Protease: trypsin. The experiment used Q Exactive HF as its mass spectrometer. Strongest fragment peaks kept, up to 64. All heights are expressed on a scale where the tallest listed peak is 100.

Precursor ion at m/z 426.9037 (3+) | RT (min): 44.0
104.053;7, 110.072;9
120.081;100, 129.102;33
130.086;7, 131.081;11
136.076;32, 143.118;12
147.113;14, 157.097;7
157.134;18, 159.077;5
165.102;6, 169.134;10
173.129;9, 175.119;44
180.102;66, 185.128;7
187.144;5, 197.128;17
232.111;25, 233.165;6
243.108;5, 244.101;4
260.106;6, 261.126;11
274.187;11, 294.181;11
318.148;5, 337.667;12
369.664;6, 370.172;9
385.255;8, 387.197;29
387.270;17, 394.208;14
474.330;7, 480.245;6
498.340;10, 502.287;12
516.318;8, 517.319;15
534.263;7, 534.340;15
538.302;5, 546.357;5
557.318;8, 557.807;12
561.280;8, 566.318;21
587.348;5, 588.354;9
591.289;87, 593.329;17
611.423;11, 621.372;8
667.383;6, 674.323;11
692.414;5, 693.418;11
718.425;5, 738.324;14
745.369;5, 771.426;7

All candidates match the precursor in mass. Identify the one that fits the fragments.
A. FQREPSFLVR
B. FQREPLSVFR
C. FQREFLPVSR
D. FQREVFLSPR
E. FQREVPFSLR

A, namely FQREPSFLVR.

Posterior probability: 99%
Labelled peaks: 120.081 immonium F, 175.119 y1, 274.187 y2, 387.270 y3, 502.287 y8(2+), 517.319 y4-NH3, 534.340 y4, 557.318 y9-H2O(2+), 557.807 y9-NH3(2+), 561.280 b4, 566.318 y9(2+), 621.372 y5, 718.425 y6, 745.369 b6
Probable co-eluting peptide: LM[Oxidation]GFPDR [z=2] - 261.126 b2, 318.148 b3, 387.197 y3, 591.289 y5, 738.324 y6